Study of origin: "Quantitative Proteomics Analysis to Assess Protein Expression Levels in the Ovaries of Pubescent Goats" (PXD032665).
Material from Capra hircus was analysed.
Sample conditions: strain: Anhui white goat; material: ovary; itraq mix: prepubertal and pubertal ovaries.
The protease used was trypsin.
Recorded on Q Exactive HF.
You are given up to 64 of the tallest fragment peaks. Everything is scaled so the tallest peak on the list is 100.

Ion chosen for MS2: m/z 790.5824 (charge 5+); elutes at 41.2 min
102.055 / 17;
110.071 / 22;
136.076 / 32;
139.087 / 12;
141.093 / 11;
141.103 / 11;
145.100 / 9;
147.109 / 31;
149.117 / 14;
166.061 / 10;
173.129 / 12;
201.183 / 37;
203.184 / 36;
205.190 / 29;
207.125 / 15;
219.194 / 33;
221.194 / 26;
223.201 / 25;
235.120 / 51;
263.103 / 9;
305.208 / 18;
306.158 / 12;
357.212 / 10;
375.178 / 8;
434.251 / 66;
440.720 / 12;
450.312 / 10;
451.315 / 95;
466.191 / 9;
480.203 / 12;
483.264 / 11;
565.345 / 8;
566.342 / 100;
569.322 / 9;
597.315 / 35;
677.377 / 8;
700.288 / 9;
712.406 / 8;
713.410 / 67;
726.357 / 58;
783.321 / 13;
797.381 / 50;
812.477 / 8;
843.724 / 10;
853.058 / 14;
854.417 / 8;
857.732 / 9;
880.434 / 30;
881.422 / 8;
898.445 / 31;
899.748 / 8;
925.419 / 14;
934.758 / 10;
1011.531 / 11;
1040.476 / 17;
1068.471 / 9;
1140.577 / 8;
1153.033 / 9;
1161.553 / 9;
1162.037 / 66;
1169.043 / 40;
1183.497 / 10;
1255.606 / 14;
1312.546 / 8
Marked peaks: 451.315 -> y1 +K(itraq8), 566.342 -> y2 +D, 713.410 -> y3 +F, 357.212 -> y3²⁺, 812.477 -> y4 +V, 434.251 -> b1 +(itraq8)-E, 597.315 -> b2 +Y, 726.357 -> b3 +E, 898.445 -> b5 +AT, 1011.531 -> b6 +L, 1140.577 -> b7 +E, 1255.606 -> b8 +D, 1162.037 -> b14²⁺, 853.058 -> b16³⁺ +PH, 934.758 -> b18³⁺ +AC(pam), 880.434 -> b5-H2O, 1153.033 -> b14-H2O²⁺, 569.322 -> a2, 207.125 -> internal PH-CO, 235.120 -> internal PH, 263.103 -> internal FD, 480.203 -> internal PHAC(pam), 677.377 -> internal K(itraq8)ED, 102.055 -> imm(E), 110.071 -> imm(H), 136.076 -> imm(Y)
ID: (itraq8)-EYEATLEDC(cam)C(cam)AK(itraq8)EDPHAC(pam)YATVFDK(itraq8) [65%]
Observed mass: 3947.876 Da